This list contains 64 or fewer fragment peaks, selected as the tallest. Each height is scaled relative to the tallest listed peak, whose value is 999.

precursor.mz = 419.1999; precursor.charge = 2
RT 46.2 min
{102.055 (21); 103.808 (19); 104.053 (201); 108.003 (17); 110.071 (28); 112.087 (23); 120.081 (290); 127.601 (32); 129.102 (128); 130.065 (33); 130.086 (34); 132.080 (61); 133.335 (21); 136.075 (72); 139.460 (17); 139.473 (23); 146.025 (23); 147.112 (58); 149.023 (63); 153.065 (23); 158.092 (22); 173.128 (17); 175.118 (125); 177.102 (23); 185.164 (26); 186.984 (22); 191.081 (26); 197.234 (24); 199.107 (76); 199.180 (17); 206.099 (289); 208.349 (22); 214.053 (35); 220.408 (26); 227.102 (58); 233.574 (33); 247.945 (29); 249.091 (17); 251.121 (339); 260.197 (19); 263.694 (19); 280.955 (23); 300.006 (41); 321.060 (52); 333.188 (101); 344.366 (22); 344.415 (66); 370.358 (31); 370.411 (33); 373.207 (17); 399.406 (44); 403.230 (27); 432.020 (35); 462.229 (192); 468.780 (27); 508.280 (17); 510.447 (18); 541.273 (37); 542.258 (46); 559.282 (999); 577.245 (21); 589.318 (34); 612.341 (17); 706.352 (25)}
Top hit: MFPEGTR (confidence 99%)
Modified residues: none; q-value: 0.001; From protein: 1-acyl-sn-glycerol-3-phosphate acyltransferase (plsC, P26647)
Peak labels: y5 at 559.28 | a2 at 251.12 | immonium F at 120.08 | immonium M at 104.05 | y4 at 462.23 | y1 at 175.12 | y3 at 333.19 | int. PE-CO at 199.11 | int. PE at 227.10 | y5-NH3 at 542.26 | y5-H2O at 541.27 | y6 at 706.35 | immonium R-NH3 at 112.09 | y1-NH3 at 158.09 | immonium E at 102.06

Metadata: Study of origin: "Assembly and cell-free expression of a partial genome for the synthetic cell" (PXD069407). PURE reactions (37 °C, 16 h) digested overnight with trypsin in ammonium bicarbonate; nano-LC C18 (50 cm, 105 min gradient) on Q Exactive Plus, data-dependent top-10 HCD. Sample details: material: cell-free expression reaction (PURE system); time: 16 h at 37 °C; extract: tryptic digest. The proteins had been digested by trypsin.